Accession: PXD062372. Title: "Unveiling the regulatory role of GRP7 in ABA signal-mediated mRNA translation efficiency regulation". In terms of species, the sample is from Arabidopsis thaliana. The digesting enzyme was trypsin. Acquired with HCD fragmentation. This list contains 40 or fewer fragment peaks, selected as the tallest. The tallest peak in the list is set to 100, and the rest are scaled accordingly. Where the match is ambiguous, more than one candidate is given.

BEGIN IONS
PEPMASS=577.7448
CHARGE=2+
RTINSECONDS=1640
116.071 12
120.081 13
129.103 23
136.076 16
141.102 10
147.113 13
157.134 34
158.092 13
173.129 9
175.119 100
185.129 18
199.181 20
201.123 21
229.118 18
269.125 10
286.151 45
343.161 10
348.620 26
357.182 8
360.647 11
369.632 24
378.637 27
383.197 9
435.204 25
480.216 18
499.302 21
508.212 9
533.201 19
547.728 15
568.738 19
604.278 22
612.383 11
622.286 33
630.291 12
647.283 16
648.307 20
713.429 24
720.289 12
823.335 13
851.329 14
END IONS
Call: ALVDAPDMER with a calcium ion in place of two protons (+37.947 Da); the site is not settled
Assignment confidence: 0.90
Peaks accounted for:
m/z 175.119: y1
m/z 435.204: y3
m/z 647.283: y5
m/z 185.129: b2
m/z 508.212: b5
m/z 720.289: b7
m/z 851.329: b8
m/z 158.092: y1-17
m/z 286.151: y2-18
m/z 533.201: y4-17
m/z 157.134: a2
m/z 480.216: a5
m/z 823.335: a8
m/z 568.738: precursor-18^2